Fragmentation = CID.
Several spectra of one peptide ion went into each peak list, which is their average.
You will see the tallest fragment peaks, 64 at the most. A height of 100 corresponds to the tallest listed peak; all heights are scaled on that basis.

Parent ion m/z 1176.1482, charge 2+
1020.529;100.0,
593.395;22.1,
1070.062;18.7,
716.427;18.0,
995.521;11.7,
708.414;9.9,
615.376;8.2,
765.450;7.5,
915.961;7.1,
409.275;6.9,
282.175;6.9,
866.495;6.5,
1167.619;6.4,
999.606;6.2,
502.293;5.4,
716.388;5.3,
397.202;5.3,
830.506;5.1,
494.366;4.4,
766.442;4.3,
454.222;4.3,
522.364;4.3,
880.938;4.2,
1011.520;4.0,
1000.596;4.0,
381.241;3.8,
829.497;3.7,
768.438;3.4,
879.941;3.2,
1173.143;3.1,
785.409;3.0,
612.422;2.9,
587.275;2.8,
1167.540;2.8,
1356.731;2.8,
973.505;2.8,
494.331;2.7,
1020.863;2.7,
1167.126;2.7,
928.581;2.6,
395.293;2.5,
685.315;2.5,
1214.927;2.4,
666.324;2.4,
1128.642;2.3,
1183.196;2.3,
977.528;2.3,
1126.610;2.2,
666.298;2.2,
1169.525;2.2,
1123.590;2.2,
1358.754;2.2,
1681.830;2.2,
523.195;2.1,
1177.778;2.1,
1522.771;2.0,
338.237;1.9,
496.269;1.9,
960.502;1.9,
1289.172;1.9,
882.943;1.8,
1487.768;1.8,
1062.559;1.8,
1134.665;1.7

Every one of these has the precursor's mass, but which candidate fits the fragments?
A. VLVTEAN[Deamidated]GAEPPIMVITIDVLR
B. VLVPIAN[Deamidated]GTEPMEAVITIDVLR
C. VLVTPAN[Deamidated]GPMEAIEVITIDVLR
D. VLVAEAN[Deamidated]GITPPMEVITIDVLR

The answer is B, VLVPIAN[Deamidated]GTEPMEAVITIDVLR. b and y ions that find a matching peak: 10 for A, 20 for B, 9 for C and 9 for D.

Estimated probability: 99%
Assigned peaks:
282.175 int. PIA
381.241 int. VPIA
397.202 int. PIAN[Deamidated]
409.275 b4+
454.222 int. PIAN[Deamidated]G
494.366 a5+
502.293 y4+
522.364 b5+
593.395 b6+
615.376 y5+
708.414 b7+
716.427 y6+
765.450 b8+
766.442 b8+ 13C
785.409 y14-NH3++
829.497 y7+
866.495 b9+
879.941 y16++
928.581 y8+
977.528 b10-H2O+
995.521 b10+
999.606 y9+
1000.596 y9+ 13C
1011.520 y19-H2O++
1020.529 y19++
1070.062 y20++
1126.610 y21++
1128.642 y10+
1167.126 precursor-H2O++
1167.619 precursor-NH3++
1356.731 y12+
1522.771 b15+